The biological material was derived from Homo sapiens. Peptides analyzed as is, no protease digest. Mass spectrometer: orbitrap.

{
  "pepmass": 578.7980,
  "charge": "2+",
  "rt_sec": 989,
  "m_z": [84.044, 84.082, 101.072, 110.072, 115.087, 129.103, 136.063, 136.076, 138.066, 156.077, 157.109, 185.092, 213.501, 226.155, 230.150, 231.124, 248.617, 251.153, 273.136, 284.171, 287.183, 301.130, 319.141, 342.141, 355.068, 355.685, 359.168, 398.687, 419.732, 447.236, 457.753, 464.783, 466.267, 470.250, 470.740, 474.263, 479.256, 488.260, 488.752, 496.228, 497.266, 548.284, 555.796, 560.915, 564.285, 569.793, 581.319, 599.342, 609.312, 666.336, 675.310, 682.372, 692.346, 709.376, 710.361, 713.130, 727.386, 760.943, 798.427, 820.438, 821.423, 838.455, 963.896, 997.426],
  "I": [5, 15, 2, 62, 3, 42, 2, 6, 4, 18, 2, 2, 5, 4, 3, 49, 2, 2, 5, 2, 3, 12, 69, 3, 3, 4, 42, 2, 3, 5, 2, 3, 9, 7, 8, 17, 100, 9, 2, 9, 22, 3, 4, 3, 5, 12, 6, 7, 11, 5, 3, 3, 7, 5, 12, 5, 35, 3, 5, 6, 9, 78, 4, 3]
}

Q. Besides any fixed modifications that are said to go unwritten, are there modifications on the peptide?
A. Negative.

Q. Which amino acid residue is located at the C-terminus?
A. Tyrosine, i.e. Y.

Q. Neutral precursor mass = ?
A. First m/z − 1.00728, then × 2: 1155.581 Da.

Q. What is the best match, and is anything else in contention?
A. RSDHLTKHY
Chance of being right: 99%

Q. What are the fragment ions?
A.
319.141: y2+
447.236: y3+
548.284: y4+
798.427: y6+
359.168: b3+
496.228: b4+
248.617: b4++
609.312: b5+
710.361: b6+
355.685: b6++
838.455: b7+
419.732: b7++
488.260: b8++
301.130: y2-H2O+
342.141: b3-NH3+
692.346: b6-H2O+
820.438: b7-H2O+
821.423: b7-NH3+
479.256: b8-H2O++
581.319: a5+
569.793: p-H2O++
230.150: internal-TK
251.153: internal-HL
84.082: imm. K-NH3
110.072: imm. H
136.076: imm. Y

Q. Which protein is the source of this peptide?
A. Transcription factor Sp2 (SP2, Q02086), residues 596 to 604.

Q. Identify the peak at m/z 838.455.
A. The peak at m/z 838.455 is assigned to b7+, which represents the first 7 residues (RSDHLTK), charge 1+.

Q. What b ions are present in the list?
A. b3, b4, b5, b6, b7 and b8.